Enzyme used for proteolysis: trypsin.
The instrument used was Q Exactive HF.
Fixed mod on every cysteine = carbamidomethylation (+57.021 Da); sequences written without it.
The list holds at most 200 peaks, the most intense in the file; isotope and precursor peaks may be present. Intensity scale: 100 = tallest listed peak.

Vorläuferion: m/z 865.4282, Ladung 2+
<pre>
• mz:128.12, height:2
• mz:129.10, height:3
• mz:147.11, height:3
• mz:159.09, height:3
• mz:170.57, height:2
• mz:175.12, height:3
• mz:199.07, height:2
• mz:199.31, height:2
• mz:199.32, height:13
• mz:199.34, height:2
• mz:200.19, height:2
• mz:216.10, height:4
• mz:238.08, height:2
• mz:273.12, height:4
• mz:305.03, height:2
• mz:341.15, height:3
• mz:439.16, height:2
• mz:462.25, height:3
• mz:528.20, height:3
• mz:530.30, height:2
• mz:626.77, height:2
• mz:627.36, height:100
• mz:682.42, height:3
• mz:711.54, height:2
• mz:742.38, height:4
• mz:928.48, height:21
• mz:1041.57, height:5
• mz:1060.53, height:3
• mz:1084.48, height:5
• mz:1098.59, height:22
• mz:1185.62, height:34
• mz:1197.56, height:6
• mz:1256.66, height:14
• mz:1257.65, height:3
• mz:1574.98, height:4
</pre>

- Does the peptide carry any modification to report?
  No, nothing to report.

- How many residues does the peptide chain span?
  Its length is 17 residues.

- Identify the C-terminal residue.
  Arginine (R)

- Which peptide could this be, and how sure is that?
  SGQSNASGLSVDPLQNR
P(correct): 98%

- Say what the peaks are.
  175.12: y1
530.30: y4
627.36: y5
742.38: y6
928.48: y8
1041.57: y9
1098.59: y10
1185.62: y11
1256.66: y12
273.12: b3
528.20: b6-NH3
216.10: QS internal
1257.65: y12 iso1

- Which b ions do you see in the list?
  b3.

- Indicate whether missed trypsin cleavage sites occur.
  Count: 0.